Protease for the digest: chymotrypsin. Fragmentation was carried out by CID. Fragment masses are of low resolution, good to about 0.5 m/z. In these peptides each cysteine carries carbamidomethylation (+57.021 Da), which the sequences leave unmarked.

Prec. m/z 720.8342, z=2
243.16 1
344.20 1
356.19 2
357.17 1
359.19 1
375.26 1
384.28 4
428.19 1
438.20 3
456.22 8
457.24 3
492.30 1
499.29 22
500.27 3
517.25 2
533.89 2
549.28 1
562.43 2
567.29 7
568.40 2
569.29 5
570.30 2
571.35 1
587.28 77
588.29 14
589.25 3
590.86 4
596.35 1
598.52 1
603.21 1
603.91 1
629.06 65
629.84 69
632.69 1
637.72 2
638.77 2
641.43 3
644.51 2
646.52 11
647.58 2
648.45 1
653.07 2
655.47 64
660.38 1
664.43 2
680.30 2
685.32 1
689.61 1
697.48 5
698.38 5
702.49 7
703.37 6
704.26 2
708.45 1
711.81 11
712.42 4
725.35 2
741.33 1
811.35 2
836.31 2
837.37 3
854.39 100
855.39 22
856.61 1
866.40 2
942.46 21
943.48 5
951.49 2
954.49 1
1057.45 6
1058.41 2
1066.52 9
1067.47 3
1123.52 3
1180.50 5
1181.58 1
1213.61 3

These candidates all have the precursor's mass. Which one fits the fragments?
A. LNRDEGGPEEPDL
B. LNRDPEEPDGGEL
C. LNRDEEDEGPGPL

The peptide is LNRDPEEPDGGEL (B).

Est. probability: 99%
Assigned peaks:
- y(6), 587.28
- y(9), 942.46
- y(10), 1057.45
- y(11), 1213.61
- b(3), 384.28
- b(4), 499.29
- b(7), 854.39
- b(9), 1066.52
- b(10), 1123.52
- b(11), 1180.50
- y(6)-H2O, 569.29
- b(7)-NH3, 837.37
- b(12)-H2O^2, 646.52
- b(12)^2 or y(12)-H2O^2, 655.47
- precursor-H2O^2, 711.81
- b(4) iso1, 500.27
- y(6)-H2O iso1, 570.30
- y(6) iso1, 588.29
- b(7) iso1, 855.39
- y(9) iso1, 943.48
- y(10) iso1, 1058.41
- b(9) iso1, 1067.47
- b(11) iso1, 1181.58